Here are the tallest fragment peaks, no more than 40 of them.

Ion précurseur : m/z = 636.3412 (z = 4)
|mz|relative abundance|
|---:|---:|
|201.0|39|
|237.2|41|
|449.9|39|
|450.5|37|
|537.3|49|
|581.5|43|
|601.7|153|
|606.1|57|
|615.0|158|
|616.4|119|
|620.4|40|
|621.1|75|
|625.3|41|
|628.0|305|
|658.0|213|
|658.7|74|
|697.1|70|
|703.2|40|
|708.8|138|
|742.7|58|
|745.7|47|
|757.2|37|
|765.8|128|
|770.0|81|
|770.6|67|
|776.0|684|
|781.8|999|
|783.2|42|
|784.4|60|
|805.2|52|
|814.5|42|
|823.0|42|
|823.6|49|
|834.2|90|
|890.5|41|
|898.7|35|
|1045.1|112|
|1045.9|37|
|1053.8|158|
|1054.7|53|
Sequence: SIVHPSYNS(+27.99)NTLNNDIMLIKLK, probability 0.25; or SIVHPSYNSNT(+27.99)LNNDIMLIKLK, probability 0.10; or other, probability 0.65
Observed mass: 2541.336 Da
Peak identities for the leading candidate:
781.8,y20 3+
658.0,y11 2+
1053.8,y18 2+
615.0,b11 2+
601.7,y10 2+
708.8,y12 2+
765.8,y13 2+
784.4,b7
745.7,y6
823.0,y14 2+
890.5,b16-H2O 2+
449.9,b8 2+
201.0,b2
898.7,b8

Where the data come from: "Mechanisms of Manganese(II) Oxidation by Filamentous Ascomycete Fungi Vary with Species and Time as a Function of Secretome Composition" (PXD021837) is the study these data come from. Three Mn(II)-oxidizing Ascomycete fungi were grown in liquid acetate-yeast extract medium with Mn(II), and their cell-free secretomes were harvested after 7, 14 or 21 days to study how Mn(II) oxidation varies by species and secretome age. Mn(II)-oxidizing bands from native gels were cut and analysed by LC-MS/MS to identify candidate Mn(II)-oxidizing enzymes. These runs are from the second time point, one replicate per species. The digesting enzyme was trypsin. Mass spectrometer: LTQ Orbitrap. Fragments were measured at unit resolution, so match them within 0.5 m/z.